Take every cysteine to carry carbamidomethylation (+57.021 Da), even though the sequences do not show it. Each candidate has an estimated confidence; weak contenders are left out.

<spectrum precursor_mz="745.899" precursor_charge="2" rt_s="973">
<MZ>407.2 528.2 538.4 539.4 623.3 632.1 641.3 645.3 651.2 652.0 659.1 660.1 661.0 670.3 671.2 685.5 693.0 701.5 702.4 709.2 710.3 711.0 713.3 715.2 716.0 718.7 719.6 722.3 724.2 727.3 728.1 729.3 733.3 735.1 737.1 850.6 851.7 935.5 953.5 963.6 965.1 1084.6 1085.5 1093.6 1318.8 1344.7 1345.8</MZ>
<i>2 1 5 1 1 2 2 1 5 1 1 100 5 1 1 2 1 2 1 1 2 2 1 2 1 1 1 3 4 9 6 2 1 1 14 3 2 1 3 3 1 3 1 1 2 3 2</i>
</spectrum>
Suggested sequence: ATPEEIQALMFLK
How sure: 99%
PTMs: none; Elemental formula: C68H111N15O20S; Theoretical neutral mass: 1489.7851 Da; Explained intensity: 70%; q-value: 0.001; Organism: Mus musculus; Observed mass: 1489.783 Da; Order not shown by the fragments: A1-T2, P3-E5, A8-L9, F11-L12
Peak labels:
y3 407.2
y4 538.4
y6 722.3
y7 850.6
y8 963.6
y11 1318.8
y11 2+ 660.1
b6 641.3
b9 953.5
b10 1084.6
b12 1344.7
precursor-H2O 2+ 737.1
y4 13C 539.4
y7 13C 851.7
b10 13C 1085.5
b12 13C 1345.8

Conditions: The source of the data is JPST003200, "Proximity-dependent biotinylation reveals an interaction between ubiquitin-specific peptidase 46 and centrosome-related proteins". The sample comes from Mus musculus. Conditions of this sample: strain: Neuro2a; material: cells; treatment: biotin; extract: streptavidin pull-down, SDS-PAGE gel slice, in-gel trypsin digest; method: nanoLC C18, LTQ-Orbitrap Velos Pro, data-dependent CID. Protease used: trypsin. Fragment m/z values are accurate only to about 0.5.